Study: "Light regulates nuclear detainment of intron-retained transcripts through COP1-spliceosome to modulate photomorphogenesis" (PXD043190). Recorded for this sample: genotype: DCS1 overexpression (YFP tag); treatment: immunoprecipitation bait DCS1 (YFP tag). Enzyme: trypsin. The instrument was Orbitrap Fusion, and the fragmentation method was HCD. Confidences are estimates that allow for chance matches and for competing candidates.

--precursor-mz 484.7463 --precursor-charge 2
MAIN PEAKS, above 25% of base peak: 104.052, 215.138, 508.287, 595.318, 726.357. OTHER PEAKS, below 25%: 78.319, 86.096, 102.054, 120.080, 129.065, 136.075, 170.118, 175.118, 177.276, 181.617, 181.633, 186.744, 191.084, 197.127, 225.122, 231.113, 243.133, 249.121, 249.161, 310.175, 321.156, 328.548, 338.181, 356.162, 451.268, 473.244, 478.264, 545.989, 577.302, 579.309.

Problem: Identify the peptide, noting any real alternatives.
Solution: EIMSGLYR
Confidence in the match: firm, 99%

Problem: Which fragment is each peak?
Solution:
ion	m/z
L/I immonium	86.096
a1	102.054
M immonium	104.052
Y immonium	136.075
y1	175.118
a2	215.138
b2-H2O	225.122
b2	243.133
y2-NH3	321.156
y2	338.181
b3-H2O	356.162
y3	451.268
y4	508.287
y5-H2O	577.302
y5	595.318
y6	726.357

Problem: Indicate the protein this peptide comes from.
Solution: Probable inactive ATP-dependent zinc metalloprotease FTSHI 5, chloroplastic (FTSHI5, F4J3N2), residues 215 to 222 (not unique: other genes encoding it, 4).

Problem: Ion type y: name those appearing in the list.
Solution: y1, y2, y3, y4, y5 and y6.

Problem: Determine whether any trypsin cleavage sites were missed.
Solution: None.

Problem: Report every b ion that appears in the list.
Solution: b2.